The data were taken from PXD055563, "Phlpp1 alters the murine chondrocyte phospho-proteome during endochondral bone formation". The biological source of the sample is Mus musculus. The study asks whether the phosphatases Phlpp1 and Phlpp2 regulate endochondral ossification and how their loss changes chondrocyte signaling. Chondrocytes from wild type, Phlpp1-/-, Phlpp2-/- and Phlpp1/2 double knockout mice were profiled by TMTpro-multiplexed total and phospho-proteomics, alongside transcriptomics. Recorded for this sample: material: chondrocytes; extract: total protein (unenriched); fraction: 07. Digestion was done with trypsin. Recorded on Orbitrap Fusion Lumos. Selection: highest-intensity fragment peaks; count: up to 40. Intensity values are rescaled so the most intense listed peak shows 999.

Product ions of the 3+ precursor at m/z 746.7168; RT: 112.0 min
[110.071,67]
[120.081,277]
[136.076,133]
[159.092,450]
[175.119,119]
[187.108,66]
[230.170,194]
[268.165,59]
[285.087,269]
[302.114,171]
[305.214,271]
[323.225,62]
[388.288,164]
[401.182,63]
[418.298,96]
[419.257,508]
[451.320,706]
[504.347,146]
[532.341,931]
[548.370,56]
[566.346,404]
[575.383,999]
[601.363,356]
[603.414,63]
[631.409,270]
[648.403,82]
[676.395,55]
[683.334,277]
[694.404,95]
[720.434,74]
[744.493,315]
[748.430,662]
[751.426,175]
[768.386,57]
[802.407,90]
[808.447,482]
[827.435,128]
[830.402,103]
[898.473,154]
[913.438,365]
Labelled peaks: 532.34 [b2]; 451.32 [y1]; 419.26 [b1]; 808.45 [y5]; 159.09 [Imm-W]; 566.35 [y2]; 913.44 [b5-H2O]; 683.33 [b3]; 120.08 [Imm-F]; 305.21 [tag ion]; 751.43 [y4]; 302.11 [internal-WD]; 504.35 [a2]; 830.40 [b4]; 694.40 [y3]; 802.41 [a4]; 401.18 [internal-VWD]; 676.40 [y3-H2O]
Interpretation: (tmtpro)-NIC(triox)FTVWDVGGQDK(tmtpro) [fairly confident, 90%]
Calculated mass: 2237.1284 Da; Precursor error: +0.1 ppm; Cleavages seen: 9 of 13; Stretches of unproven order: T5-V9